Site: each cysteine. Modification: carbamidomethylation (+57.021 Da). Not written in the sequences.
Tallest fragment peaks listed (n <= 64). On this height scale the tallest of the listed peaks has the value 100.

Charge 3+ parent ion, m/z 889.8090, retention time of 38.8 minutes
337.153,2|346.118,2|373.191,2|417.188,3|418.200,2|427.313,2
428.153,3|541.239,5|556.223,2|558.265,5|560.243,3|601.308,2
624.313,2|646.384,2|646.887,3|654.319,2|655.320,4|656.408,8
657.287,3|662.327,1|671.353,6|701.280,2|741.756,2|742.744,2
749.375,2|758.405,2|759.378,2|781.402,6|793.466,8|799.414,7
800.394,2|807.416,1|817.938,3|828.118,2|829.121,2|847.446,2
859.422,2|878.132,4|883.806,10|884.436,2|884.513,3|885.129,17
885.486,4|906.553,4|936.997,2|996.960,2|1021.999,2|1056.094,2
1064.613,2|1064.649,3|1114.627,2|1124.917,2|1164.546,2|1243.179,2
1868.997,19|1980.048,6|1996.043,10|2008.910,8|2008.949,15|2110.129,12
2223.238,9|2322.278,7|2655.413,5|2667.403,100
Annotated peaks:
ion	m/z
y6	656.408
y7	793.466
y8	906.553
y10	1064.613
y13^2+	646.384
y16^2+	817.938
y18	1868.997
y20	2110.129
y21	2223.238
y22	2322.278
b3	346.118
b5	558.265
b6	671.353
b7	799.414
b11^2+	624.313
y19-NH3	1980.048
b4-NH3	428.153
b5-NH3	541.239
b6-NH3	654.319
b7-H2O	781.402
precursor-H2O^3+	883.806
precursor	2667.403
CVI internal	373.191
y13^2+ M+1	646.887
Suggested sequence: QGCVILQPHDVEVGAGTLHPATVLR (confident, 99%)
Chemical formula: C116H191N35O35S | Protein match: Glycine--tRNA ligase alpha subunit (glyQ, B8H516) | Position in protein: 23-47 | Taxon: Caulobacter vibrioides | Measured neutral mass: 2666.405 Da | Order not fixed by the main ion series: Q1-C3, P8-H9, D10-V11, V13-A15, G16-T17, P20-R25

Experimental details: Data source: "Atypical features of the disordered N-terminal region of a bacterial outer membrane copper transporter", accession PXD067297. The analysed material came from Caulobacter vibrioides NA1000. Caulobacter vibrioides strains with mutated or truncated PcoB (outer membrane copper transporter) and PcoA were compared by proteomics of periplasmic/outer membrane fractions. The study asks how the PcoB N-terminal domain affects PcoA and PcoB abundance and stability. Sample details: strain: NA1000; medium: PYE. Digest: trypsin. Spectra were acquired on timsTOF Pro.